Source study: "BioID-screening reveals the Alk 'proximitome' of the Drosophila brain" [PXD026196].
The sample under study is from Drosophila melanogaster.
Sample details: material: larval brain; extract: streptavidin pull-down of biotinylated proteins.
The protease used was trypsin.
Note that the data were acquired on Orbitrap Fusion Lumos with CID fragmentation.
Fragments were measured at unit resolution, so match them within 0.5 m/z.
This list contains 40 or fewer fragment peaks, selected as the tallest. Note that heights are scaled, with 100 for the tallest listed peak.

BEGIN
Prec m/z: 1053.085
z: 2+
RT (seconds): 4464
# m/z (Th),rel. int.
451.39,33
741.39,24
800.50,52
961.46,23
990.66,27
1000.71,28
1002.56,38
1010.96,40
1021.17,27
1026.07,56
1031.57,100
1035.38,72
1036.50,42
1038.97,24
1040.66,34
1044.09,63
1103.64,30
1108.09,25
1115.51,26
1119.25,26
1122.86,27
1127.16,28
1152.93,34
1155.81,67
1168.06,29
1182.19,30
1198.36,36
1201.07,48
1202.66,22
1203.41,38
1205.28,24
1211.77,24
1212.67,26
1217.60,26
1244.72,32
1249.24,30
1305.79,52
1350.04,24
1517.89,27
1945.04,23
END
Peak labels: 451.39 y(1), 800.50 y(4), 990.66 b(7), 1002.56 y(6), 1044.09 precursor-H2O++, 1103.64 b(8), 1115.51 y(7), 1244.72 y(8), 1305.79 b(10), 1517.89 y(11)
Putative peptide: [TMTpro]-LGITTAEISDGYEK[TMTpro]
Estimated probability: 90%
Formula: C81[13C]14H155N17[15N]4O31
Calculated monoisotopic mass: 2104.1549 Da
Matched intensity: 26%
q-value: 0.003